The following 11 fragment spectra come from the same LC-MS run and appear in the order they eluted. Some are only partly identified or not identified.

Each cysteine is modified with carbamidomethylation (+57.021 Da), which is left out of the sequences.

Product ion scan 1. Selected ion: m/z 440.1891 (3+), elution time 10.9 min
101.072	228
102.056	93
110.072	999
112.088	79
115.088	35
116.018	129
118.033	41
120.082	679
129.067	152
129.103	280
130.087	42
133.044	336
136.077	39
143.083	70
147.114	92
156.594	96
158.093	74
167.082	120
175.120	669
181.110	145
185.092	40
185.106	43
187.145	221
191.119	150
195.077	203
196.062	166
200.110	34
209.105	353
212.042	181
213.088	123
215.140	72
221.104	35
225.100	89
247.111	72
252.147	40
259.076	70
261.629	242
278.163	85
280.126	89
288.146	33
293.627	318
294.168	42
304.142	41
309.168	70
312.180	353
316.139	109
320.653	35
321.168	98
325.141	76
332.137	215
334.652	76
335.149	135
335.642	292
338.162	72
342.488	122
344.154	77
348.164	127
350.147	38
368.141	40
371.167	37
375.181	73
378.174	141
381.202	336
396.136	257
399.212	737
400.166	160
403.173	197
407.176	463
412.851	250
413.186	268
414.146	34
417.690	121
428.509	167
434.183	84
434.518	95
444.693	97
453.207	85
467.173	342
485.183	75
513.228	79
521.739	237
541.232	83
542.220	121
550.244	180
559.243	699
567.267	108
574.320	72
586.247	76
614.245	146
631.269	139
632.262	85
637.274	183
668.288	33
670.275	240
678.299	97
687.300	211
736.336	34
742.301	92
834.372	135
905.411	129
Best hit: EM(+15.99)HAFQCSHR
ID confidence: 99%
Mods: oxidation on M2
Calculated monoisotopic mass: 1317.5343 Da
Protein's organism: Homo sapiens
Peaks accounted for: 175.120 is y1+, 312.180 is y2+, 156.594 is y2++, 399.212 is y3+, 200.110 is y3++, 559.243 is y4+, 280.126 is y4++, 687.300 is y5+, 344.154 is y5++, 834.372 is y6+, 417.690 is y6++, 905.411 is y7+, 453.207 is y7++, 521.739 is y8++, 348.164 is y8+++, 414.146 is b3+, 485.183 is b4+, 158.093 is y1-NH3+, 294.168 is y2-H2O+, 381.202 is y3-H2O+, 541.232 is y4-H2O+, 542.220 is y4-NH3+, 670.275 is y5-NH3+, 335.149 is y5-H2O++, 335.642 is y5-NH3++, 444.693 is y7-NH3++, 513.228 is y8-NH3++, 586.247 is y9-H2O++, 213.088 is b2-CH4SO+, 259.076 is b2-H2O+, 350.147 is b3-CH4SO+, 396.136 is b3-H2O+, 467.173 is b4-H2O+, 614.245 is b5-H2O+, 742.301 is b6-H2O+, 102.056 is a1+, 434.183 is precursor-H2O+++, 181.110 is int HA-CO, 209.105 is int HA, 225.100 is int SH, 101.072 is immonium Q, 110.072 is immonium H, 112.088 is immonium R-NH3, 120.082 is immonium F, 133.044 is immonium C(cam), 434.518 is precursor-H2O+++ isotope

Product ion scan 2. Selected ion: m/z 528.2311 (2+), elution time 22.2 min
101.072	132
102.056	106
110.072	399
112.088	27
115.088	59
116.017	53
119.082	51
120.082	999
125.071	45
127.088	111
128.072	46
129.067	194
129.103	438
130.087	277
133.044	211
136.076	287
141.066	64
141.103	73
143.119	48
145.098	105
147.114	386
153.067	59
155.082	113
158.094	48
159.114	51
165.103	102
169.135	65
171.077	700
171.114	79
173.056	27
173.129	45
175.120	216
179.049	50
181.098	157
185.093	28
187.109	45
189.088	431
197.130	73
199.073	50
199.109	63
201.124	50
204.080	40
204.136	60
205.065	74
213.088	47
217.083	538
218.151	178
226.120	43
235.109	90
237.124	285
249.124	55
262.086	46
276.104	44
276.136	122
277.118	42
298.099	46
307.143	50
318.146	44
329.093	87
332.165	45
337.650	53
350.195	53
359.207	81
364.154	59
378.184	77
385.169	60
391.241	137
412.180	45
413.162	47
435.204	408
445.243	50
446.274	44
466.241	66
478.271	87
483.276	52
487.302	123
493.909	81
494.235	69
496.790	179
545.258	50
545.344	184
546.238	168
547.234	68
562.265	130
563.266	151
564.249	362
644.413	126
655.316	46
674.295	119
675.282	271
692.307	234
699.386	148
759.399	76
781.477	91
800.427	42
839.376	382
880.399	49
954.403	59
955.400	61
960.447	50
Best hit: TDFQQ(+0.98)GCAK
ID confidence: 60%
Could also be: TDFQ(+0.98)QGCAK 40%
Too few site-determining ions to place the modification firmly.
Protein's organism: Homo sapiens
Peaks accounted for for the first candidate: 147.114 is y1+, 218.151 is y2+, 378.184 is y3+, 435.204 is y4+, 564.249 is y5+, 692.307 is y6+, 839.376 is y7+, 954.403 is y8+, 217.083 is b2+, 364.154 is b3+, 129.103 is y1-H2O+, 130.087 is y1-NH3+, 201.124 is y2-NH3+, 675.282 is y6-NH3+, 199.073 is b2-H2O+, 189.088 is a2+, 101.072 is immonium Q, 120.082 is immonium F, 133.044 is immonium C(cam), 955.400 is y8+ isotope

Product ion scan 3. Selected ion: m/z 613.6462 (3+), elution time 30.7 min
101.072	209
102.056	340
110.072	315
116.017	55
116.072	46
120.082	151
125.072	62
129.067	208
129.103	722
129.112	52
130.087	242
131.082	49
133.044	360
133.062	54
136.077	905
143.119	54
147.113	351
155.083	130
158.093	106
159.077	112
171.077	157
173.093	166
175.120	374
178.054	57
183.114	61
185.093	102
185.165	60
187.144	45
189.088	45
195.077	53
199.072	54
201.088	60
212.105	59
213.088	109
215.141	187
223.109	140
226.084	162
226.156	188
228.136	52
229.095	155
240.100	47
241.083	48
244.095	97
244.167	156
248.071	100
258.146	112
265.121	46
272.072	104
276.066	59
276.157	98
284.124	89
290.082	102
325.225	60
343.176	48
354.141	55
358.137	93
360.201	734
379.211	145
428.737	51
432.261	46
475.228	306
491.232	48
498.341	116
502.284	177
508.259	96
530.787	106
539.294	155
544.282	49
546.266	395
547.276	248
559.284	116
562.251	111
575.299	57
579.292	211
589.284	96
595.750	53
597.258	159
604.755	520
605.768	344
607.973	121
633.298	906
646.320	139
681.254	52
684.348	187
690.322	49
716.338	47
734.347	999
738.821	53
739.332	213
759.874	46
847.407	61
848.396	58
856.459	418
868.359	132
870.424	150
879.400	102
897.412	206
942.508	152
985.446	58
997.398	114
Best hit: KPKVIECSYTSADGQR
ID confidence: 99%
Mods: only the fixed ones
Calculated monoisotopic mass: 1837.8992 Da
Protein's organism: Homo sapiens
Peaks accounted for: 175.120 is y1+, 360.201 is y3+, 475.228 is y4+, 546.266 is y5+, 633.298 is y6+, 734.347 is y7+, 897.412 is y8+, 226.156 is b2+, 942.508 is b8+, 158.093 is y1-NH3+, 343.176 is y3-NH3+, 265.121 is y5-NH3++, 716.338 is y7-H2O+, 879.400 is y8-H2O+, 847.407 is y15-NH3++, 544.282 is b9-H2O++, 759.874 is b14-H2O++, 607.973 is precursor-NH3+++, 244.095 is int ADG, 325.225 is int PKV, 101.072 is immonium Q, 102.056 is immonium E, 133.044 is immonium C(cam), 136.077 is immonium Y

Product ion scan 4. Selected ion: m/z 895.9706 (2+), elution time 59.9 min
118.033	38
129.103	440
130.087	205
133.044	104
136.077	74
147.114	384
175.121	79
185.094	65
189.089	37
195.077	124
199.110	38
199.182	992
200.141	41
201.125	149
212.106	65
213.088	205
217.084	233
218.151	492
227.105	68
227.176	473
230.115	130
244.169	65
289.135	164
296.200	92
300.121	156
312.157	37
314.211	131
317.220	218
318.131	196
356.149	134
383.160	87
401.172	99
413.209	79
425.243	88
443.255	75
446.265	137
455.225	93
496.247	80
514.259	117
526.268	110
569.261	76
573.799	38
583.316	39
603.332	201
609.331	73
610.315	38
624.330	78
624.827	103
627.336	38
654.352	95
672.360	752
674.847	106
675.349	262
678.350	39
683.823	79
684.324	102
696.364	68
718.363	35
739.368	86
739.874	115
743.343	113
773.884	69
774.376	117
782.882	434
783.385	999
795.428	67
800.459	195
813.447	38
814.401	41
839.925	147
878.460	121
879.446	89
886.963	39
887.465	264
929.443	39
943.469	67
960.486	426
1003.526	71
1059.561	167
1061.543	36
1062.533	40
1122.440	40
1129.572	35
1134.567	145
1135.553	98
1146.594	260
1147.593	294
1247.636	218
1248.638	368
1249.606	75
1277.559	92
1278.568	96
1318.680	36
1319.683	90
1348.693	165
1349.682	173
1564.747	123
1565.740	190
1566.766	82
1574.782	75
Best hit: LISETTSVCKPEQ(+0.98)VAK
ID confidence: 99%
Mods: deamidation on Q13
Calculated monoisotopic mass: 1789.9132 Da
Protein's organism: Homo sapiens
Peaks accounted for: 147.114 is y1+, 218.151 is y2+, 317.220 is y3+, 446.265 is y4+, 672.360 is y6+, 800.459 is y7+, 960.486 is y8+, 1059.561 is y9+, 1146.594 is y10+, 573.799 is y10++, 1247.636 is y11+, 624.330 is y11++, 1348.693 is y12+, 674.847 is y12++, 739.368 is y13++, 1564.747 is y14+, 782.882 is y14++, 227.176 is b2+, 314.211 is b3+, 443.255 is b4+, 129.103 is y1-H2O+, 130.087 is y1-NH3+, 200.141 is y2-H2O+, 201.125 is y2-NH3+, 654.352 is y6-H2O+, 943.469 is y8-NH3+, 1129.572 is y10-NH3+, 773.884 is y14-H2O++, 774.376 is y14-NH3++, 296.200 is b3-H2O+, 425.243 is b4-H2O+, 627.336 is b6-H2O+, 813.447 is b8-H2O+, 814.401 is b15-NH3++, 199.182 is a2+, 886.963 is precursor-H2O++, 887.465 is precursor-NH3++, 189.089 is int TS, 199.110 is int PE-CO, 217.084 is int SE, 227.105 is int PE, 289.135 is int CK, 300.121 is int SET-H2O, 318.131 is int SET, 356.149 is int PEQ(+0.98), 133.044 is immonium C(cam), 624.827 is y11++ isotope, 739.874 is y13++ isotope, 1147.593 is y10+ isotope, 1565.740 is y14+ isotope

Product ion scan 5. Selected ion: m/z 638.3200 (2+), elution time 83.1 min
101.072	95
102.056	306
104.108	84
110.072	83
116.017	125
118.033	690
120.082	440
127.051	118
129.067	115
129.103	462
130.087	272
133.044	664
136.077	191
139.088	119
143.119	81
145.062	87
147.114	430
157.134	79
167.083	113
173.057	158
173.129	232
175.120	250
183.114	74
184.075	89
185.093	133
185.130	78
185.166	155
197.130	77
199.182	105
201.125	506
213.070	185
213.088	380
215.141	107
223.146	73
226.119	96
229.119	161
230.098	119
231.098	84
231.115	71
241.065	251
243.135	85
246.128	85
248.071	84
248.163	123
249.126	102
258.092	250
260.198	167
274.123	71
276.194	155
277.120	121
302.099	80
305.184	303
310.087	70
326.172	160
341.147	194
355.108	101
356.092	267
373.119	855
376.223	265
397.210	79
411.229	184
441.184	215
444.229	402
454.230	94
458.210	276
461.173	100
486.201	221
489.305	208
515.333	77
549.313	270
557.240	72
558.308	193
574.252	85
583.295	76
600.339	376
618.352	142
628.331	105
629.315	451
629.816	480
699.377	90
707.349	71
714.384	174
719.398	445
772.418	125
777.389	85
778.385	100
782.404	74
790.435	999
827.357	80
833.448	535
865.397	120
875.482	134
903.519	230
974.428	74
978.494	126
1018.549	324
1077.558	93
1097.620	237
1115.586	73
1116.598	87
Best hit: CPDIATQ(+0.98)LAGTK
ID confidence: 99%
Mods: deamidation on Q7
Calculated monoisotopic mass: 1274.6177 Da
Protein's organism: Homo sapiens
Peaks accounted for: 147.114 is y1+, 248.163 is y2+, 305.184 is y3+, 376.223 is y4+, 489.305 is y5+, 618.352 is y6+, 719.398 is y7+, 790.435 is y8+, 903.519 is y9+, 1018.549 is y10+, 558.308 is y11++, 258.092 is b2+, 373.119 is b3+, 486.201 is b4+, 557.240 is b5+, 129.103 is y1-H2O+, 130.087 is y1-NH3+, 600.339 is y6-H2O+, 772.418 is y8-H2O+, 355.108 is b3-H2O+, 133.044 is a1+, 230.098 is a2+, 458.210 is a4+, 629.315 is precursor-H2O++, 326.172 is int PDI, 397.210 is int PDIA, 629.816 is precursor-H2O++ isotope

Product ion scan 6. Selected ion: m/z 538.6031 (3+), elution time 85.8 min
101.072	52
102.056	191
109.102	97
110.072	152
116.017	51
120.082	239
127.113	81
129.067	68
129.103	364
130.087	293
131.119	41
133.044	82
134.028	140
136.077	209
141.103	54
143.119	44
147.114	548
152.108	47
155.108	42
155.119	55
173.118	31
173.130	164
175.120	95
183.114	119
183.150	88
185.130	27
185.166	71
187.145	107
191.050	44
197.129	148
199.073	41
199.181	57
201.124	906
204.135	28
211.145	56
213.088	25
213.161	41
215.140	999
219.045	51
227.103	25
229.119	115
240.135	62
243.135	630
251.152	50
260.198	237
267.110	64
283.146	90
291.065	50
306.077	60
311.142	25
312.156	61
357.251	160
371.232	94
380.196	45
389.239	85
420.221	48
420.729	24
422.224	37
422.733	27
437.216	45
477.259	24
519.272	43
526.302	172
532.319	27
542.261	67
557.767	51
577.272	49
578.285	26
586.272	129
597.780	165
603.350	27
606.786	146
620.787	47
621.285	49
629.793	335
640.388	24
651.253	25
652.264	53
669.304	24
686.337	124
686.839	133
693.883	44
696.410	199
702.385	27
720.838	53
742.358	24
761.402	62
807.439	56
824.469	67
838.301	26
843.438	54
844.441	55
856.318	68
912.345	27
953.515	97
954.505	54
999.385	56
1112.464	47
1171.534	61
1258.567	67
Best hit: LELSGCEQ(+0.98)GLHEIK
ID confidence: 99%
Mods: deamidation on Q8
Calculated monoisotopic mass: 1612.7767 Da
Protein's organism: Homo sapiens
Peaks accounted for: 147.114 is y1+, 260.198 is y2+, 389.239 is y3+, 526.302 is y4+, 696.410 is y6+, 954.505 is y8+, 557.767 is y9++, 1171.534 is y10+, 586.272 is y10++, 1258.567 is y11+, 629.793 is y11++, 686.337 is y12++, 243.135 is b2+, 129.103 is y1-H2O+, 130.087 is y1-NH3+, 371.232 is y3-H2O+, 807.439 is y7-H2O+, 577.272 is y10-H2O++, 620.787 is y11-H2O++, 621.285 is y11-NH3++, 215.140 is a2+, 173.130 is int LS-CO, 183.114 is int LS-H2O, 201.124 is int LS, 251.152 is int LH, 267.110 is int HE, 380.196 is int LHE, 437.216 is int Q(+0.98)GLH, 102.056 is immonium E, 110.072 is immonium H, 133.044 is immonium C(cam), 686.839 is y12++ isotope

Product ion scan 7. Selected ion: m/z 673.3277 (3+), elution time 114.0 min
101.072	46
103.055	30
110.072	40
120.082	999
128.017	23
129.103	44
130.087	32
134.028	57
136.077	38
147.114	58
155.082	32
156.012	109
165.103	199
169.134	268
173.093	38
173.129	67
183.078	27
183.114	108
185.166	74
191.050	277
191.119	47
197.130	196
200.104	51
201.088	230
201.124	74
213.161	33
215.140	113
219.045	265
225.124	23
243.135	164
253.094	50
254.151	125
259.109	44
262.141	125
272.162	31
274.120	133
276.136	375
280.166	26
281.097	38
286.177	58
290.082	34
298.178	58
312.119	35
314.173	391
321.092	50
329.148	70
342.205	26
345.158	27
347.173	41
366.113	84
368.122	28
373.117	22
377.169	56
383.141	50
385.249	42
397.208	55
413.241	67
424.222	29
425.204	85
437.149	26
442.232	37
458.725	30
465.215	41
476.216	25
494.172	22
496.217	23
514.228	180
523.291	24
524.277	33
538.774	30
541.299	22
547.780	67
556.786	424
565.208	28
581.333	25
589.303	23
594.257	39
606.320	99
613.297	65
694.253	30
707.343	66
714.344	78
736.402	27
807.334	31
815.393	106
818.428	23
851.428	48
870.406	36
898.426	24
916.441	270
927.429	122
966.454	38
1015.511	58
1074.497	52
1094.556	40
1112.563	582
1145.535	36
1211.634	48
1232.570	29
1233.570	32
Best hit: GCFQ(+0.98)AEIVPVTTTVHDDK
ID confidence: 99%
Mods: deamidation on Q4
Calculated monoisotopic mass: 2016.9463 Da
Protein's organism: Homo sapiens
Peaks accounted for: 147.114 is y1+, 262.141 is y2+, 377.169 is y3+, 514.228 is y4+, 613.297 is y5+, 714.344 is y6+, 815.393 is y7+, 916.441 is y8+, 458.725 is y8++, 1015.511 is y9+, 1112.563 is y10+, 556.786 is y10++, 1211.634 is y11+, 606.320 is y11++, 494.172 is b4+, 565.208 is b5+, 694.253 is b6+, 807.334 is b7+, 129.103 is y1-H2O+, 130.087 is y1-NH3+, 496.217 is y4-H2O+, 898.426 is y8-H2O+, 1094.556 is y10-H2O+, 547.780 is y10-H2O++, 870.406 is b16-NH3++, 927.429 is b17-H2O++, 169.134 is int VP-CO, 173.093 is int Q(+0.98)A-CO, 173.129 is int VT-CO, 183.114 is int VT-H2O, 185.166 is int IV-CO, 197.130 is int VP, 201.088 is int Q(+0.98)A, 201.124 is int VT, 213.161 is int IV, 215.140 is int EI-CO, 225.124 is int EI-H2O, 243.135 is int EI, 253.094 is int HD, 280.166 is int PVT-H2O, 298.178 is int PVT, 314.173 is int AEI, 342.205 is int EIV, 368.122 is int HDD, 413.241 is int AEIV, 437.149 is int CFQ(+0.98), 110.072 is immonium H, 120.082 is immonium F

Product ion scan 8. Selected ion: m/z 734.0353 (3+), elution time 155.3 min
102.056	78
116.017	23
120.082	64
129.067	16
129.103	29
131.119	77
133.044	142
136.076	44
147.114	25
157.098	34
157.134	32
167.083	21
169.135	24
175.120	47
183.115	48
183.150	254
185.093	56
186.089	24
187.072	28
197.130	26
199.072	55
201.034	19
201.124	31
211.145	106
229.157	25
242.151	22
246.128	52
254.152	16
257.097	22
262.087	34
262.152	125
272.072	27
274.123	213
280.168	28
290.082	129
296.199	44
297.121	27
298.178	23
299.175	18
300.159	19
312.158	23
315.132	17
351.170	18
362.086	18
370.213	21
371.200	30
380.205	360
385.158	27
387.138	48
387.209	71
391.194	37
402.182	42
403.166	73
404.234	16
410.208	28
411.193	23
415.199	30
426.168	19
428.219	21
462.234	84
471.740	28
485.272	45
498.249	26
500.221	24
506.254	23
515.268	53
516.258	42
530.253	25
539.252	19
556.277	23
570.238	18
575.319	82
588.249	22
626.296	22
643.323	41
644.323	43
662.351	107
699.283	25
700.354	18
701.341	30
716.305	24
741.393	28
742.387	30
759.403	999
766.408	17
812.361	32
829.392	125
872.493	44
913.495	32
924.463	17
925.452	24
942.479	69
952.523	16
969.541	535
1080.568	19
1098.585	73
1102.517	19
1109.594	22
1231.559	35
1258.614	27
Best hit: LCLQQGQ(+0.98)LCEPLPSLAESR
ID confidence: 65%
Could also be: LCLQQ(+0.98)GQLCEPLPSLAESR 20%; LCLQ(+0.98)QGQLCEPLPSLAESR 10%
Too few site-determining ions to place the modification firmly.
Protein's organism: Homo sapiens
Peaks accounted for for the first candidate: 175.120 is y1+, 262.152 is y2+, 391.194 is y3+, 462.234 is y4+, 575.319 is y5+, 662.351 is y6+, 759.403 is y7+, 380.205 is y7++, 872.493 is y8+, 969.541 is y9+, 485.272 is y9++, 1098.585 is y10+, 1258.614 is y11+, 274.123 is b2+, 387.209 is b3+, 515.268 is b4+, 643.323 is b5+, 700.354 is b6+, 829.392 is b7+, 942.479 is b8+, 1102.517 is b9+, 1231.559 is b10+, 741.393 is y7-H2O+, 371.200 is y7-H2O++, 952.523 is y9-NH3+, 1080.568 is y10-H2O+, 626.296 is b5-NH3+, 812.361 is b7-NH3+, 924.463 is b8-H2O+, 925.452 is b8-NH3+, 246.128 is a2+, 157.098 is int PS-CO, 167.083 is int PS-H2O, 183.115 is int SL-H2O, 183.150 is int PL-CO, 185.093 is int PS, 186.089 is int QG, 187.072 is int GQ(+0.98), 201.124 is int SL, 211.145 is int PL, 242.151 is int LQ, 262.087 is int CE-CO, 272.072 is int CE-H2O, 280.168 is int LPS-H2O, 290.082 is int CE, 298.178 is int LPS, 300.159 is int GQ(+0.98)L, 315.132 is int QGQ(+0.98), 370.213 is int LQQ, 387.138 is int CEP, 402.182 is int CLQ, 403.166 is int Q(+0.98)LC, 428.219 is int QGQ(+0.98)L, 500.221 is int LCEP, 102.056 is immonium E, 133.044 is immonium C(cam)

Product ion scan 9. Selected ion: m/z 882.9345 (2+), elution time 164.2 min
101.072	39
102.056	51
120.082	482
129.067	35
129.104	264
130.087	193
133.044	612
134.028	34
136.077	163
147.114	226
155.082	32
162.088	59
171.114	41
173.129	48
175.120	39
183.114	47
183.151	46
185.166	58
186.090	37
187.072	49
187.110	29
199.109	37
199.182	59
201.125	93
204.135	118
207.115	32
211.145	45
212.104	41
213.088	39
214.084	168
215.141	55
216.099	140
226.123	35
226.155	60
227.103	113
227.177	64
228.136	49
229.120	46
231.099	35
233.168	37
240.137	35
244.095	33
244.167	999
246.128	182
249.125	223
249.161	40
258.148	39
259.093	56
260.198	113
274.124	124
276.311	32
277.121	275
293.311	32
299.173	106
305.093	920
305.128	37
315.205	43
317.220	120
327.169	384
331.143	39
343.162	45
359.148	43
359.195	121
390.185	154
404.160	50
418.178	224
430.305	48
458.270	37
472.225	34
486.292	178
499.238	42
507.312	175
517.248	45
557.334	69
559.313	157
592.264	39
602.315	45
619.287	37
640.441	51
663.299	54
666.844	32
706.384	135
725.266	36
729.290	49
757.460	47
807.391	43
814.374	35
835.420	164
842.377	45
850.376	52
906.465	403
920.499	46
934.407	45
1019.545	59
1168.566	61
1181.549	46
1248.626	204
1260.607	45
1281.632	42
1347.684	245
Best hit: SGCIVN(+0.98)NLAEFTVDPK
ID confidence: 80%
Could also be: SGCIVNN(+0.98)LAEFTVDPK 20%
Too few site-determining ions to place the modification firmly.
Protein's organism: Homo sapiens
Peaks accounted for for the first candidate: 147.114 is y1+, 244.167 is y2+, 359.195 is y3+, 458.270 is y4+, 559.313 is y5+, 706.384 is y6+, 835.420 is y7+, 906.465 is y8+, 1019.545 is y9+, 1248.626 is y11+, 1347.684 is y12+, 305.093 is b3+, 418.178 is b4+, 517.248 is b5+, 129.104 is y1-H2O+, 130.087 is y1-NH3+, 226.155 is y2-H2O+, 499.238 is b5-H2O+, 729.290 is b7-NH3+, 842.377 is b8-NH3+, 390.185 is a4+, 173.129 is int TV-CO, 183.114 is int TV-H2O, 201.125 is int TV, 213.088 is int DP, 228.136 is int NL, 246.128 is int CI-CO, 249.125 is int FT, 274.124 is int CI, 277.121 is int EF, 299.173 is int NLA, 331.143 is int GCI, 343.162 is int N(+0.98)NL, 102.056 is immonium E, 120.082 is immonium F, 133.044 is immonium C(cam)

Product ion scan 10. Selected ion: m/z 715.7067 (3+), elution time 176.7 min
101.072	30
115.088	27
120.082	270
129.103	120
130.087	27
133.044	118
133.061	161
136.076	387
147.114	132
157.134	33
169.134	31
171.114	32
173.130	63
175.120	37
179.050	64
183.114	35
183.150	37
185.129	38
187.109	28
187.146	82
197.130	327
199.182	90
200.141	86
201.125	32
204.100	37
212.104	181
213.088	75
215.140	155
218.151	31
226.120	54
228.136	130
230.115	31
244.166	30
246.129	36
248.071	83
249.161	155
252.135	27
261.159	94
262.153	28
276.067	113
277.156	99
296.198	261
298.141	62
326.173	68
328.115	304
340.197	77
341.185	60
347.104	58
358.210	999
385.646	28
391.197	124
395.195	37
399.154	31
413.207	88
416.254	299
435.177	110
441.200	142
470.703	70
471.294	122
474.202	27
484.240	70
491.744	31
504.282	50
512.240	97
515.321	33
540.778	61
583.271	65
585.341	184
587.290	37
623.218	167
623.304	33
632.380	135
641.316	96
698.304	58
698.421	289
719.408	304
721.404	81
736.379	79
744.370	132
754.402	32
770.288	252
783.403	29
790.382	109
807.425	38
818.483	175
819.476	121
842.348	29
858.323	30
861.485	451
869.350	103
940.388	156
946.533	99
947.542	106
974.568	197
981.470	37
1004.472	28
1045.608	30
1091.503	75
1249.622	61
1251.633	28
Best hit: LTVPDDIAAN(+0.98)CIYLNIPNK
ID confidence: 99%
Mods: deamidation on N10
Calculated monoisotopic mass: 2144.0824 Da
Protein's organism: Homo sapiens
Peaks accounted for: 147.114 is y1+, 261.159 is y2+, 358.210 is y3+, 471.294 is y4+, 585.341 is y5+, 698.421 is y6+, 861.485 is y7+, 974.568 is y8+, 1249.622 is y10+, 215.140 is b2+, 641.316 is b6+, 754.402 is b7+, 129.103 is y1-H2O+, 130.087 is y1-NH3+, 340.197 is y3-H2O+, 341.185 is y3-NH3+, 197.130 is b2-H2O+, 296.198 is b3-H2O+, 623.304 is b6-H2O+, 807.425 is b8-H2O+, 187.146 is a2+, 328.115 is int PDD, 347.104 is int AN(+0.98)C, 391.197 is int YLN, 413.207 is int TVPD, 441.200 is int PDDI, 504.282 is int IYLN, 512.240 is int PDDIA, 583.271 is int PDDIAA, 133.044 is immonium C(cam), 136.076 is immonium Y

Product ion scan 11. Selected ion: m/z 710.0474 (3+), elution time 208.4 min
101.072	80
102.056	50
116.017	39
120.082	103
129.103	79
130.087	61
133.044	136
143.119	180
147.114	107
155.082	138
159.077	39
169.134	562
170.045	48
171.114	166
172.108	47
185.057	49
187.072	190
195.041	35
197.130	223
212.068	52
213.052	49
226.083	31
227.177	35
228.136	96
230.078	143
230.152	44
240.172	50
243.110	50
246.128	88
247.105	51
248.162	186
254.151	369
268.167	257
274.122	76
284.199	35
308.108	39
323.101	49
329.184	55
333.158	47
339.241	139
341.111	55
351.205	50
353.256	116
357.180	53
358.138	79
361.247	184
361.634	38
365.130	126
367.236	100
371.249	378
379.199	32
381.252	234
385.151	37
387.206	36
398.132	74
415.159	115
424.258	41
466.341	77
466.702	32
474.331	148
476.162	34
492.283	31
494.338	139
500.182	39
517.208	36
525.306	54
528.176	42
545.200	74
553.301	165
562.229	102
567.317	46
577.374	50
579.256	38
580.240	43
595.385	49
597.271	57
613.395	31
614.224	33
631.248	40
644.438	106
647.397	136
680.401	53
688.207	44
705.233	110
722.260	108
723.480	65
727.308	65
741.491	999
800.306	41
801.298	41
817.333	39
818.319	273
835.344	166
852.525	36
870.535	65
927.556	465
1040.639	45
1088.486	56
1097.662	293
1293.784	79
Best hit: DNQGFCIPVGLGEPGLLLTK
ID confidence: 99%
Mods: only the fixed ones
Calculated monoisotopic mass: 2127.1034 Da
Protein's organism: Homo sapiens
Peaks accounted for: 147.114 is y1+, 248.162 is y2+, 361.247 is y3+, 474.331 is y4+, 644.438 is y6+, 741.491 is y7+, 371.249 is y7++, 870.535 is y8+, 927.556 is y9+, 1040.639 is y10+, 1097.662 is y11+, 1293.784 is y13+, 647.397 is y13++, 230.078 is b2+, 358.138 is b3+, 415.159 is b4+, 562.229 is b5+, 722.260 is b6+, 835.344 is b7+, 1088.486 is b10+, 129.103 is y1-H2O+, 130.087 is y1-NH3+, 230.152 is y2-H2O+, 723.480 is y7-H2O+, 852.525 is y8-H2O+, 212.068 is b2-H2O+, 213.052 is b2-NH3+, 341.111 is b3-NH3+, 398.132 is b4-NH3+, 545.200 is b5-NH3+, 705.233 is b6-NH3+, 817.333 is b7-H2O+, 818.319 is b7-NH3+, 143.119 is int GL-CO, 155.082 is int PG, 159.077 is int GE-CO, 169.134 is int PV-CO, 171.114 is int GL, 187.072 is int GE, 197.130 is int PV, 227.177 is int LL, 228.136 is int GLG, 243.110 is int NQ, 246.128 is int CI-CO, 254.151 is int PVG, 268.167 is int PGL, 274.122 is int CI, 284.199 is int GLL, 308.108 is int FC, 333.158 is int QGF, 357.180 is int GLGE, 365.130 is int GFC, 367.236 is int IPVG, 381.252 is int PGLL, 424.258 is int PVGLG, 494.338 is int PGLLL, 553.301 is int PVGLGE, 595.385 is int PGLLLT, 101.072 is immonium Q, 102.056 is immonium E, 120.082 is immonium F, 133.044 is immonium C(cam)

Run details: The sample under study is from Homo sapiens. Cleavage enzyme: trypsin. Tandem mass spectra were obtained by HCD.